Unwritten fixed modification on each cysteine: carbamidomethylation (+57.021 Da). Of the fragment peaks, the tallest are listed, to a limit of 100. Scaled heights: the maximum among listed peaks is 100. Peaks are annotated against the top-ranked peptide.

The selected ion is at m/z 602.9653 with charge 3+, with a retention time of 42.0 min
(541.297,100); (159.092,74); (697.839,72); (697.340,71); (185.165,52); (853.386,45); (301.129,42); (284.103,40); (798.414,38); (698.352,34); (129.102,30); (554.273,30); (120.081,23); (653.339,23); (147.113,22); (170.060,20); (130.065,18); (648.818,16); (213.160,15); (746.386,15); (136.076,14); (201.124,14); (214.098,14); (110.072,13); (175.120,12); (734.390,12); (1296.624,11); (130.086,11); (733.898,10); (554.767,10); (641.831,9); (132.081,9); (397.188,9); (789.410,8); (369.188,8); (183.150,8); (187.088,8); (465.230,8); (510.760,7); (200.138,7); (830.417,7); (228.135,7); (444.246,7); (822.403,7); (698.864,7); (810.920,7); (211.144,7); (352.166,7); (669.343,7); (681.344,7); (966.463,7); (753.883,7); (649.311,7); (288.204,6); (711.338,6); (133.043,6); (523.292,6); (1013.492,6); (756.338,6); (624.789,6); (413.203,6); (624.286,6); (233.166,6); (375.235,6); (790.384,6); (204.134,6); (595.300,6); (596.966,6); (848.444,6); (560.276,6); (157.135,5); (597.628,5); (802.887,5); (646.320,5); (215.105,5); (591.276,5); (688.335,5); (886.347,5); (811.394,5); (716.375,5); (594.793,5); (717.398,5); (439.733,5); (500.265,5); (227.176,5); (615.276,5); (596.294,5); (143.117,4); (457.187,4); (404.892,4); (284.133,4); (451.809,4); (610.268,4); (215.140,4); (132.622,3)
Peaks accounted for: 541.297: y5, 159.092: imm W, 697.839: y12^2 13C, 697.340: y12^2, 301.129: b2, 284.103: b2-NH3, 129.102: y1-H2O, 147.113: y1, 648.818: y11^2, 1296.624: y11, 130.086: y1-NH3, 397.188: b3-NH3, 465.230: y12^3, 444.246: y4, 753.883: y13^2, 523.292: y5-H2O, 1013.492: y9, 624.789: b10-H2O^2, 596.966: parent-H2O^3, 591.276: y10-H2O^2, 688.335: y12-H2O^2
Candidate: WNLPPWNDKDPPAEK [confident]
Modified residues: none | Explained intensity: 43% | Bond coverage: 7 of 14 | Precursor neutral mass: 1805.874 Da | Residues the ladder does not order: W1-N2, P5-W6, N7-D10, P12-E14

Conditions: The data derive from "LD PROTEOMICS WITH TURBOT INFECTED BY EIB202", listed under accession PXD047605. Sample organism: Scophthalmus maximus. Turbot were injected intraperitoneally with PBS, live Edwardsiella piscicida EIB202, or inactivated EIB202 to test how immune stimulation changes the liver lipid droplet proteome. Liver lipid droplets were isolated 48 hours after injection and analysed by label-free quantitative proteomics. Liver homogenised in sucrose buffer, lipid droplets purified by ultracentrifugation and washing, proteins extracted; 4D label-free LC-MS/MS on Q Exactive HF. Sample conditions: material: liver lipid droplets; time: 48 hours post-injection; treatment: PBS injection (control). Proteins were proteolysed with trypsin. Run on Q Exactive HF, fragmented with HCD.